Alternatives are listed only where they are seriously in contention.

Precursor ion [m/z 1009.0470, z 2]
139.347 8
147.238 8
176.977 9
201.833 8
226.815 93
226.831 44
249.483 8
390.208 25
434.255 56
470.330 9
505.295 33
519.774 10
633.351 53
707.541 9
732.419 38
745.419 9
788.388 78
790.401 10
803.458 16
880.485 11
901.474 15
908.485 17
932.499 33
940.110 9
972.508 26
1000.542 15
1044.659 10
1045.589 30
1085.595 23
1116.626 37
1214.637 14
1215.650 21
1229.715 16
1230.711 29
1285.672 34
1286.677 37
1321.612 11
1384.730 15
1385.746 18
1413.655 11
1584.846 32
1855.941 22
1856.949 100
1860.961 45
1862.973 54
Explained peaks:
- 390.208: y3
- 788.388: y7
- 901.474: y8
- 972.508: y9
- 1085.595: y10
- 1214.637: y11
- 1285.672: y12
- 1384.730: y13
- 434.255: b1
- 505.295: b2
- 633.351: b3
- 732.419: b4
- 803.458: b5
- 932.499: b6
- 1045.589: b7
- 1116.626: b8
- 1229.715: b9
- 1000.542: parent-NH3(2+)
- 1215.650: y11 iso1
- 1286.677: y12 iso1
- 1385.746: y13 iso1
Rank 1: [+304.2071]-EAQVAELAIPTAESQR, secure
Chemical formula: C80[13C]7H146N22[15N]2O30 | Theoretical neutral mass: 2016.0812 Da | Intensity explained: 52% | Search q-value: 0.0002 | Precursor neutral mass: 2016.079 Da | Stretches of unproven order: P10-E13, S14-R16

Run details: The sample was digested using trypsin. Mass spectrometer used: Orbitrap Fusion Lumos.